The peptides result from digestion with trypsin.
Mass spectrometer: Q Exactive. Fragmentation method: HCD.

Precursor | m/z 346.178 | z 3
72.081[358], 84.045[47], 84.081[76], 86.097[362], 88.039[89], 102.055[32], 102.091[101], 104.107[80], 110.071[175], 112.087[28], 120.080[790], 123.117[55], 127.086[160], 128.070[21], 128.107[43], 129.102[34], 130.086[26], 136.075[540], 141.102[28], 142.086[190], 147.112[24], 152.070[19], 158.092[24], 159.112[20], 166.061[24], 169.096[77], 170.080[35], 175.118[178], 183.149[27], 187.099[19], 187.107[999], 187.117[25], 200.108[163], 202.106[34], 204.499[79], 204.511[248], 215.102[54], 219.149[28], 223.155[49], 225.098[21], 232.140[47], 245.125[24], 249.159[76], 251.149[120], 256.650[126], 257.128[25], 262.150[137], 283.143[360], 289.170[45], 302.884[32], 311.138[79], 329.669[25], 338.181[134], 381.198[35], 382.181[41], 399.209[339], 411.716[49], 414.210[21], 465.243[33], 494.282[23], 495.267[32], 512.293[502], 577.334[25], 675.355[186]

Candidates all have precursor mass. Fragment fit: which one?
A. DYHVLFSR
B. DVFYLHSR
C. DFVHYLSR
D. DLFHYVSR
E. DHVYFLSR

Option B: DVFYLHSR. Per candidate, the matched b and y ions number 2 for A, 10 for B, 4 for C, 3 for D and 2 for E.

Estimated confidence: high
Fragment assignments: 72.081 = immonium V, 86.097 = immonium L/I, 88.039 = a1, 110.071 = immonium H, 112.087 = immonium R-NH3, 120.080 = immonium F, 136.075 = immonium Y, 158.092 = y1-NH3, 175.118 = y1, 187.107 = a2, 200.108 = y3++, 215.102 = b2, 223.155 = internal LH-CO, 225.098 = internal HS, 245.125 = y2-NH3, 251.149 = internal LH, 256.650 = y4++, 262.150 = y2, 283.143 = internal FY-CO, 311.138 = internal FY, 329.669 = y5-NH3++, 338.181 = y5++, 381.198 = y3-H2O, 382.181 = y3-NH3, 399.209 = y3, 411.716 = y6++, 414.210 = internal YLH, 494.282 = y4-H2O, 495.267 = y4-NH3, 512.293 = y4, 675.355 = y5